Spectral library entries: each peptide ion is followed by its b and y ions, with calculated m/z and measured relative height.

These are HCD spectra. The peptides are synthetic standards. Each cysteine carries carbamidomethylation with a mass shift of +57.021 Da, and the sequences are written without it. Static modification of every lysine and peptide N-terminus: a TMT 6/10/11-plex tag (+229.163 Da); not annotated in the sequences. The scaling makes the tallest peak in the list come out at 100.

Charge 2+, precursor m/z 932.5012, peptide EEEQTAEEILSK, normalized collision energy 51
359.213 = 100 b1;
376.276 = 20 y1;
463.308 = 19 y2;
488.255 = 78 b2;
576.392 = 7 y3;
617.298 = 57 b3;
689.476 = 2 y4;
745.357 = 31 b4;
846.404 = 15 b5;
917.441 = 7 b6;
1046.484 = 5 b7

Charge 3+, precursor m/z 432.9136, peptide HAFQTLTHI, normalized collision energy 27
132.102 = 7 y1;
184.118 = 8 b1++;
219.637 = 16 b2++;
242.150 = 1 y4++;
269.161 = 38 y2;
292.674 = 2 y5++;
293.171 = 17 b3++;
356.703 = 2 y6++;
357.200 = 32 b4++;
367.229 = 57 b1;
370.208 = 26 y3;
407.724 = 13 b5++;
430.237 = 1 y7++;
438.266 = 100 b2;
464.266 = 2 b6++;
483.293 = 14 y4;
514.790 = 5 b7++;
583.319 = 2 b8++;
584.340 = 38 y5;
585.335 = 70 b3;
712.399 = 11 y6;
713.393 = 18 b4;
814.441 = 1 b5;
859.467 = 2 y7

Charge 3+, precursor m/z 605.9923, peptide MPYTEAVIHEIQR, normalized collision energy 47
175.119 = 32 y1;
303.178 = 8 y2;
341.685 = 19 y5++;
361.211 = 100 b1;
398.227 = 1 y6++;
416.262 = 26 y3;
458.263 = 11 b2;
545.304 = 29 y4;
598.325 = 2 y10++;
621.327 = 27 b3;
682.363 = 26 y5;
722.374 = 17 b4;
795.447 = 13 y6;
851.417 = 31 b5;
922.454 = 15 b6;
965.553 = 3 y8;
1021.523 = 3 b7;
1094.595 = 1 y9;
1195.643 = 1 y10

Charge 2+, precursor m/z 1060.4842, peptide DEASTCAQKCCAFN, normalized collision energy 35
133.061 = 5 y1;
280.129 = 3 y2;
345.197 = 100 b1;
474.240 = 97 b2;
511.197 = 3 y4;
545.277 = 60 b3;
614.294 = 7 y8++;
632.309 = 40 b4;
671.228 = 1 y5;
725.374 = 41 b9++;
733.357 = 21 b5;
805.389 = 34 b10++;
885.405 = 61 b11++;
893.387 = 28 b6;
920.923 = 66 b12++;
964.424 = 24 b7;
994.457 = 45 b13++;
1028.485 = 20 y6;
1092.483 = 30 b8;
1156.544 = 8 y7;
1227.581 = 10 y8;
1387.612 = 9 y9;
1449.741 = 3 b9;
1488.660 = 3 y10;
1575.692 = 8 y11;
1646.729 = 6 y12;
1775.771 = 3 y13